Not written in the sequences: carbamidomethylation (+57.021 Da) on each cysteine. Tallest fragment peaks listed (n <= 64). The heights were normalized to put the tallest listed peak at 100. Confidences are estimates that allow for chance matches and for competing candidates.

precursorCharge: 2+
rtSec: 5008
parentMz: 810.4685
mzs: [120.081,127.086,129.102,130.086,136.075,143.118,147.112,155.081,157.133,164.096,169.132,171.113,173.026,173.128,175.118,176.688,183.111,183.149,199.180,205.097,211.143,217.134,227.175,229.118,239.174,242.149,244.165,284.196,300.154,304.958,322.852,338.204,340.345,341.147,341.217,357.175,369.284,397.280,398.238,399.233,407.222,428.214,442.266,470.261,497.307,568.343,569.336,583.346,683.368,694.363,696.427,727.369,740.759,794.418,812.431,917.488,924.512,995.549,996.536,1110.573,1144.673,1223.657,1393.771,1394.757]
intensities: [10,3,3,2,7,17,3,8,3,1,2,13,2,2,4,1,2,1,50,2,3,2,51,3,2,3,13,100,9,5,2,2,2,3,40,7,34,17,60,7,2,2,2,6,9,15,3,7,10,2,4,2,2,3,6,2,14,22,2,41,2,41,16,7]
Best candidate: ILGIIDAIQDAVGPPK
Certainty: confident, 99%
PTMs: none
Formula: C74H126N18O22
Theoretical neutral mass: 1618.9294 Da
Precursor mass error: -4.3 ppm
Matched intensity: 85%
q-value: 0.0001
Protein: E3 ubiquitin-protein ligase CBL-B (Cblb, Q3TTA7)
Residues: 22-37
Protein's organism: Mus musculus
Order not shown by the fragments: I8-Q9
Fragment annotation:
127.086: int GP-CO
129.102: y1-H2O
130.086: y1-NH3
143.118: int LG-CO
147.112: y1
155.081: int GP
171.113: int LG
199.180: a2
227.175: b2
229.118: int ID
242.149: int IQ
244.165: y2
284.196: b3
300.154: int IDA
341.217: y3
357.175: int IQD
369.284: a4
397.280: b4
398.238: y4
428.214: int DAIQ
497.307: y5
568.343: y6
683.368: y7
696.427: b7
924.512: y9
995.549: y10
1110.573: y11
1223.657: y12
1393.771: y14

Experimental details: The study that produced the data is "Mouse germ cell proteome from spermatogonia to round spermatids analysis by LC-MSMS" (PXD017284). In terms of species, the sample is from Mus musculus. Recorded for this sample: material: male germ cells; fraction: fraction 5. The protease used was trypsin. Fragmentation by HCD; spectra measured on Q Exactive HF.